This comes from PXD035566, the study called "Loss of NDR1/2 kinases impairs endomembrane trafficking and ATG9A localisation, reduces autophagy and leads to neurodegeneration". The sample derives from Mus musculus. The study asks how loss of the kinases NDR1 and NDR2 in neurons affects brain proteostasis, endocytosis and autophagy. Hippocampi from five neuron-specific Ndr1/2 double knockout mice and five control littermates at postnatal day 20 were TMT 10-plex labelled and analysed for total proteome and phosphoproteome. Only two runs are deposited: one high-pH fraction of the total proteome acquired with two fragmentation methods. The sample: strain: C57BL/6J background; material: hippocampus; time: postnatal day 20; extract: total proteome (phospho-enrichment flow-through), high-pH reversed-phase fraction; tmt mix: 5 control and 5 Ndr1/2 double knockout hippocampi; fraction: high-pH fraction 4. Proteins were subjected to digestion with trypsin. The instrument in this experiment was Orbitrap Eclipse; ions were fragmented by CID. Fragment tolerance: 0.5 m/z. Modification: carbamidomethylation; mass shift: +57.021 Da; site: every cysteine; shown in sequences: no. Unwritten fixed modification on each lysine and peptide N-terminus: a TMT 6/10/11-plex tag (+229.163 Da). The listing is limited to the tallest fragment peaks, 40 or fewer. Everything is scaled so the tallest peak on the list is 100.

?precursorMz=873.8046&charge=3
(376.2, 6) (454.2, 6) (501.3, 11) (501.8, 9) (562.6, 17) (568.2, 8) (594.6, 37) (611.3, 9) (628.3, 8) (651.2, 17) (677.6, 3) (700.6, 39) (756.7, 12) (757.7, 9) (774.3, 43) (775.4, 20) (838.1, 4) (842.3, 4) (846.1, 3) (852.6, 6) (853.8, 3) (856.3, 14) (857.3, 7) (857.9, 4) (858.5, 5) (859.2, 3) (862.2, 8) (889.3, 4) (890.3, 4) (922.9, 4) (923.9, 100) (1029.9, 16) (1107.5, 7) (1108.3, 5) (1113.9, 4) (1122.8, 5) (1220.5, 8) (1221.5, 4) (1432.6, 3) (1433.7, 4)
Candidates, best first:
* GRISVGSDADLVIW[Dioxidation]DPDSVK - 90%
Monoisotopic mass: 2618.3957 Da
Precursor mass error: -1.4 ppm
Explained intensity: 73%
Cleavages seen: 10 of 19
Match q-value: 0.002
Protein's organism: Mus musculus
Order not shown by the fragments: G1-D8, A9-D10, S18-V19
Labelled peaks: 376.2 [y1] | 501.3 [b8 2+] | 562.6 [y3] | 594.6 [b10 2+] | 611.3 [y8 2+] | 651.2 [b11 2+] | 677.6 [y4] | 700.6 [b12 2+] | 756.7 [b13 2+] | 774.3 [y5 or y11 2+] | 889.3 [y6] | 923.9 [b15 2+] | 1029.9 [b17 2+] | 1107.5 [y7] | 1108.3 [y7 isotope] | 1122.8 [b19 2+] | 1220.5 [y8] | 1221.5 [y8 isotope] | 1432.6 [y10] | 1433.7 [y10 isotope]